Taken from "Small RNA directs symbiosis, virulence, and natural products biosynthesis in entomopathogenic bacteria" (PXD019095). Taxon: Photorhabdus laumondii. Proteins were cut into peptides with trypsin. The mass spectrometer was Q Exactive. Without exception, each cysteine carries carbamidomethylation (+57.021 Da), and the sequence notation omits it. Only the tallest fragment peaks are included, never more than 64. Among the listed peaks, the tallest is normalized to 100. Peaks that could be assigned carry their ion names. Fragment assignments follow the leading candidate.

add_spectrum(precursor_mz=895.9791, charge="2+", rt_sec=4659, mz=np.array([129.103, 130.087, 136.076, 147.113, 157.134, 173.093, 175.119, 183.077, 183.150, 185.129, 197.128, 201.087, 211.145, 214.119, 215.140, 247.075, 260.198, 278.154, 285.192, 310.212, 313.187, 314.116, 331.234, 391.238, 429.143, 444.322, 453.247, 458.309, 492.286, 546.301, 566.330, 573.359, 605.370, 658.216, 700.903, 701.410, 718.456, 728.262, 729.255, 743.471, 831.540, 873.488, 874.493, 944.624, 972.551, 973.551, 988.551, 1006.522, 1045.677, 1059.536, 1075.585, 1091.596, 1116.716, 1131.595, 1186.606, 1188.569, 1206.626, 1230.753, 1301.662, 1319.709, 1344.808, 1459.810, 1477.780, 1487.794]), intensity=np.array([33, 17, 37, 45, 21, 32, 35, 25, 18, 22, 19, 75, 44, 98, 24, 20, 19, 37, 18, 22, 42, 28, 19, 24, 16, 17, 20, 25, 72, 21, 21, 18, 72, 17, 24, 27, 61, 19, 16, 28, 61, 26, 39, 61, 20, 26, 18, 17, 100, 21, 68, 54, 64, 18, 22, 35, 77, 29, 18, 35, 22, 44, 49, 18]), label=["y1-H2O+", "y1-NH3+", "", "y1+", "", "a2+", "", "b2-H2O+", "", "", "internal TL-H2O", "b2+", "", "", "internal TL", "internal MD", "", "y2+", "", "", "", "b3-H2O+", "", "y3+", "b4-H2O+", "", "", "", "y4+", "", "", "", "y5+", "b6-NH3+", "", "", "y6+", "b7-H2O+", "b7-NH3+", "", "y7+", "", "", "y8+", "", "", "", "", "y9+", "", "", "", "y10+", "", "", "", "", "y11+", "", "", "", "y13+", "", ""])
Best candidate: EAMDNNATLLIITLMK (0.90)
Modifications: none | Calculated mass: 1789.9318 Da | Error: +6.6 ppm | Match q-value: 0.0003 | Protein match: Methyltransferase (GPY51_16745, A0A6L9JQS9) | Location: 245-260 | Order taken from the database: E1-A2, D4-N5